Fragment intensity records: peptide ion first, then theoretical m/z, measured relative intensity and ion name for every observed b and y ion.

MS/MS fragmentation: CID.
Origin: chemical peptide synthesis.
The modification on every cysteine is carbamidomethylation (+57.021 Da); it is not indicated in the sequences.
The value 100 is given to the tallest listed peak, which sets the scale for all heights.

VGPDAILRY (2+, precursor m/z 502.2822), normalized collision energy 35
157.097 1 b(2)
182.081 3 y(1)
338.182 7 y(2)
369.177 4 b(4)
411.745 24 b(8) 2+
424.237 100 y(7) 2+
440.214 4 b(5)
451.266 14 y(3)
452.748 12 y(8) 2+
553.298 5 b(6)
564.350 12 y(4)
635.388 9 y(5)
666.382 3 b(7)
750.414 3 y(6)
822.483 4 b(8)
847.467 3 y(7)
904.489 5 y(8)

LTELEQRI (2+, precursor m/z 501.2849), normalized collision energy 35
215.139 42 b(2)
273.156 3 y(4) 2+
288.203 23 y(2)
344.182 22 b(3)
394.219 13 y(6) 2+
416.262 47 y(3)
435.738 74 b(7) 2+
444.743 21 y(7) 2+
457.266 29 b(4)
545.304 69 y(4)
586.308 11 b(5)
658.388 53 y(5)
714.367 7 b(6)
787.431 100 y(6)
870.468 10 b(7)
888.479 11 y(7)

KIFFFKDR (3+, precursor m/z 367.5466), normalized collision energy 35
175.119 11 y(1)
209.624 2 y(3) 2+
283.158 5 y(4) 2+
290.146 13 y(2)
356.692 9 y(5) 2+
418.241 15 y(3)
430.227 51 y(6) 2+
463.760 8 b(7) 2+
486.769 100 y(7) 2+
536.323 5 b(4)
565.309 6 y(4)
683.392 2 b(5)
712.378 7 y(5)

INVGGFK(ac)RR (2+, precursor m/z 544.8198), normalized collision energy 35
175.119 31 y(1)
228.134 100 b(2)
324.701 5 y(4) 2+
327.203 17 b(3)
331.220 4 y(2)
353.211 11 y(5) 2+
379.713 3 b(7) 2+
381.722 25 y(6) 2+
384.224 4 b(4)
431.256 72 y(7) 2+
441.246 12 b(5)
457.764 7 b(8) 2+
488.278 59 y(8) 2+
501.326 9 y(3)
588.314 17 b(6)
648.394 4 y(4)
705.415 13 y(5)
758.420 5 b(7)
762.437 23 y(6)
861.505 12 y(7)
914.521 64 b(8)
975.548 2 y(8)